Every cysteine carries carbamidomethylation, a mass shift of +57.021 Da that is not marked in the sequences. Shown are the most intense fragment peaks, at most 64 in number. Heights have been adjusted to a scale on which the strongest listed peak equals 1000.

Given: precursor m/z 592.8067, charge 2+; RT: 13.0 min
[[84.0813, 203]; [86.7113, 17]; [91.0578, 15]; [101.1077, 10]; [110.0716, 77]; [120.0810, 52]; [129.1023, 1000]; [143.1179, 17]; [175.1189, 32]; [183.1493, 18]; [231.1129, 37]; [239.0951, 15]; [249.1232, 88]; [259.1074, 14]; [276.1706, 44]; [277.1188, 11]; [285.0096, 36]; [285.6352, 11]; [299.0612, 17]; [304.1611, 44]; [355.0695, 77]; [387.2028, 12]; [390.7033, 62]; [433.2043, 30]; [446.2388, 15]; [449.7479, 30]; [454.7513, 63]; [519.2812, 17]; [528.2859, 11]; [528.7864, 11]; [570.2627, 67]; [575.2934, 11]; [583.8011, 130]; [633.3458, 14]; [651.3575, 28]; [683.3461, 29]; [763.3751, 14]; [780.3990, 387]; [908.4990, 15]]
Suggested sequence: EFKPLHERE, near certain
Modified residues: none
Molecular formula: C53H81N15O16
Calculated mass: 1183.5986 Da
Taxon: Aliivibrio salmonicida
Observed mass: 1183.599 Da
Order not fixed by the main ion series: none
Identified fragments:
[[84.0813, 203] [imm. K-NH3]; [86.7113, 17] [unknown]; [91.0578, 15] [unknown]; [101.1077, 10] [imm. K]; [110.0716, 77] [imm. H]; [120.0810, 52] [imm. F]; [129.1023, 1000] [unknown]; [143.1179, 17] [unknown]; [175.1189, 32] [unknown]; [183.1493, 18] [unknown]; [231.1129, 37] [unknown]; [239.0951, 15] [unknown]; [249.1232, 88] [a2]; [259.1074, 14] [b2-H2O]; [276.1706, 44] [int(FK)]; [277.1188, 11] [b2]; [285.0096, 36] [unknown]; [285.6352, 11] [y4²⁺]; [299.0612, 17] [unknown]; [304.1611, 44] [y2]; [355.0695, 77] [unknown]; [387.2028, 12] [b3-H2O]; [390.7033, 62] [y6²⁺]; [433.2043, 30] [y3]; [446.2388, 15] [y7-NH3²⁺]; [449.7479, 30] [unknown]; [454.7513, 63] [y7²⁺]; [519.2812, 17] [b8²⁺]; [528.2859, 11] [y8²⁺]; [528.7864, 11] [y8²⁺ 13C]; [570.2627, 67] [y4]; [575.2934, 11] [unknown]; [583.8011, 130] [prec-H2O²⁺]; [633.3458, 14] [int(PLHER)]; [651.3575, 28] [unknown]; [683.3461, 29] [y5]; [763.3751, 14] [y6-NH3]; [780.3990, 387] [y6]; [908.4990, 15] [y7]]

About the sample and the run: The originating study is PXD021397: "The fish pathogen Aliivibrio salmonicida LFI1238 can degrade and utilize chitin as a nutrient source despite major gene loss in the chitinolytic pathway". The sample under study is from Aliivibrio salmonicida LFI1238. Experimental condition: strain: LFI1238; medium: minimal medium with 1% beta-chitin as sole carbon source; time: mid-exponential phase. Digestion of the proteins employed trypsin. Measured on Q Exactive (HCD).